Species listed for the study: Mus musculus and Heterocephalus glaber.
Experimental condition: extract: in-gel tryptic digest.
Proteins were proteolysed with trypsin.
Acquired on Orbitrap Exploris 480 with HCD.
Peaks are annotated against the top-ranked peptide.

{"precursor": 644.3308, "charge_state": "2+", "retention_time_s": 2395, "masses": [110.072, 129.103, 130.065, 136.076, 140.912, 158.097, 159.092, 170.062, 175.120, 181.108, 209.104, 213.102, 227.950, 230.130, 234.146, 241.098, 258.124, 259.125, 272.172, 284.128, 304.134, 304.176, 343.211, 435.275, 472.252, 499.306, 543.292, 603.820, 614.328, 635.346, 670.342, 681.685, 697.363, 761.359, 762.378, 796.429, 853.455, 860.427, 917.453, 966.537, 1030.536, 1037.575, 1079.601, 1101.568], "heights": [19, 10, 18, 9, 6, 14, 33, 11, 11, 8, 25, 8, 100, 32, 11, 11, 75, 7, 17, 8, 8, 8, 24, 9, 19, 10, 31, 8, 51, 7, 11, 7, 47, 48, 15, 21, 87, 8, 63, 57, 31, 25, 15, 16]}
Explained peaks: 175.12 [y(1)], 272.17 [y(2)], 343.21 [y(3)], 472.25 [y(4)], 543.29 [y(5)], 614.33 [y(6)], 761.36 [y(7)], 860.43 [y(8)], 917.45 [y(9)], 1030.54 [y(10)], 1101.57 [y(11)], 258.12 [b(2)], 697.36 [y(7)-CH4SO], 796.43 [y(8)-CH4SO], 853.46 [y(9)-CH4SO], 966.54 [y(10)-CH4SO], 1037.58 [y(11)-CH4SO], 230.13 [a(2)], 304.13 [internal-GVM(ox)], 159.09 [imm W]
Potential peptides:
#1 WALGVM(ox)AAEAPR (0.99)
Formula: C57H90N16O16S; Monoisotopic mass: 1286.6441 Da; Mass error: +2.3 ppm; Bond coverage: 11 of 11; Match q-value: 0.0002